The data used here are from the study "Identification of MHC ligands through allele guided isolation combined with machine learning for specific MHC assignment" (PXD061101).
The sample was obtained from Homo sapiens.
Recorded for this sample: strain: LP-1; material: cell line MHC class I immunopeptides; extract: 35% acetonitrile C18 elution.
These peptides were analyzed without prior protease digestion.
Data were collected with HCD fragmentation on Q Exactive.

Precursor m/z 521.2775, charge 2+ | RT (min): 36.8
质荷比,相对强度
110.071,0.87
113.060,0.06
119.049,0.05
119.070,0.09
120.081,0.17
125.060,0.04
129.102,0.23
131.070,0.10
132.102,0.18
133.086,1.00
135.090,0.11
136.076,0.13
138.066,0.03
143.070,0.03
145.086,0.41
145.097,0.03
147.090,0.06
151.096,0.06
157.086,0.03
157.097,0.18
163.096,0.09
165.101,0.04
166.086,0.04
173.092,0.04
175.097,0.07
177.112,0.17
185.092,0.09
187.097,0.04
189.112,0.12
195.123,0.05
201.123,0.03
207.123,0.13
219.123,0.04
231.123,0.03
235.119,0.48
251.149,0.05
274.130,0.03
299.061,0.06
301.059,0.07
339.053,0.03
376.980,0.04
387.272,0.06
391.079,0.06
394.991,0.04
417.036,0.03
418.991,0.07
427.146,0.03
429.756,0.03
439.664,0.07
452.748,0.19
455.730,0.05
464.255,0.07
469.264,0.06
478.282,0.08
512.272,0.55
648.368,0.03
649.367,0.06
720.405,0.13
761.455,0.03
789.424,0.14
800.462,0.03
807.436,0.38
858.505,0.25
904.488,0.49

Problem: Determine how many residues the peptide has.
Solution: It contains 9 residues.

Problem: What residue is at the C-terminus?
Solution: Leucine or isoleucine, L/I.

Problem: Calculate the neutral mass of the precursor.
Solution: Neutral mass: 1040.540 Da; formula: (m/z − 1.00728) × 2.

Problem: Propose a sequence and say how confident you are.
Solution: HPSAFDRVL, 99%

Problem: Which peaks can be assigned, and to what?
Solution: 132.102 is y1, 387.272 is y3, 649.367 is y5, 720.405 is y6, 807.436 is y7, 904.488 is y8, 452.748 is y8++, 235.119 is b2, 455.730 is b8++, 789.424 is y7-H2O, 207.123 is a2, 512.272 is precursor-H2O++, 157.097 is internal-PS-CO, 185.092 is internal-PS, 110.071 is Imm-H, 120.081 is Imm-F

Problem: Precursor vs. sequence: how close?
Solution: The mass error is +0.1 ppm, as the calculated m/z is 521.2774.

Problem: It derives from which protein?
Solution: BCL11 transcription factor A (BCL11A, Q9H165), residues 293 to 301.